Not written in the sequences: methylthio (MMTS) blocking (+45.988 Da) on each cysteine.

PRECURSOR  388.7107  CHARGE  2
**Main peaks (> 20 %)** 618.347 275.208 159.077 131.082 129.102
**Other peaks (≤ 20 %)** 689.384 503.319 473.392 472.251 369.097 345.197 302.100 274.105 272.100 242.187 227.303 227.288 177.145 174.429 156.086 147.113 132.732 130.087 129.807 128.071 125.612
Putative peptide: SADDIKK
ID confidence: confident
Modifications: none | Calculated monoisotopic mass: 775.4076 Da | Intensity explained: 83% | Cleavages seen: 5 of 6 | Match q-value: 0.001 | Observed mass: 775.407 Da | Order not shown by the fragments: D4-I5
Fragment matches: 147.113 = y1, 275.208 = y2, 503.319 = y4, 618.347 = y5, 689.384 = y6, 345.197 = y6 2+, 159.077 = b2, 274.105 = b3, 129.102 = y1-H2O, 130.087 = y1-NH3, 131.082 = a2, 242.187 = int(IK), 302.100 = int(ADD)

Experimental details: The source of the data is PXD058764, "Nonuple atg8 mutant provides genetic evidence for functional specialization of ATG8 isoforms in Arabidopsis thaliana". Species: Arabidopsis thaliana. The sample: strain: Col-0; material: seedlings, 7-day-old; extract: streptavidin pull-down of biotinylated proteins, on-bead trypsin digest. The peptides come from proteins digested with trypsin. The instrument was Orbitrap Exploris 480, and the fragmentation method was HCD.